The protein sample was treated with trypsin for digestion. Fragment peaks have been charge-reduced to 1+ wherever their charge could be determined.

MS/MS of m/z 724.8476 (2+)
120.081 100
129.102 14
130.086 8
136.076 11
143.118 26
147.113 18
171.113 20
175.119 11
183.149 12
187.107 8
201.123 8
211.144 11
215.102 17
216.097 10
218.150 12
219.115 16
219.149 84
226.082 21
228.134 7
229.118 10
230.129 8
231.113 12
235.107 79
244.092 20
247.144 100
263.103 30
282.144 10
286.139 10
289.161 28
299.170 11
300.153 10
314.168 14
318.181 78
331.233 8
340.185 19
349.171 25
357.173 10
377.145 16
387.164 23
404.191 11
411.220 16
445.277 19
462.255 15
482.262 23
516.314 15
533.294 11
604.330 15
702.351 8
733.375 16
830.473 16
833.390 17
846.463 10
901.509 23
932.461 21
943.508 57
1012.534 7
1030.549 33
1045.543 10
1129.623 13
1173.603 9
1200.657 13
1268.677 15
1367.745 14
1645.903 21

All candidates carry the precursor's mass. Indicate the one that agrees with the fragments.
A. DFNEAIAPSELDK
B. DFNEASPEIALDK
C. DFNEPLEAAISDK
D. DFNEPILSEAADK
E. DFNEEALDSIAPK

DFNEPLEAAISDK, labeled C. Number of matched b and y ions: 4 for A, 4 for B, 10 for C, 6 for D and 4 for E.

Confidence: very high, 99%
Peak identities: {"120.081": "immonium F", "235.107": "a2", "943.508": "y9", "263.103": "b2", "349.171": "y3", "482.262": "int. PLEAA", "340.185": "int. EPL", "147.113": "y1", "411.220": "int. PLEA", "733.375": "y7", "377.145": "b3", "604.330": "y6", "462.255": "y4", "129.102": "y1-18", "314.168": "int. LEA", "533.294": "y5", "846.463": "y8", "130.086": "y1-17"}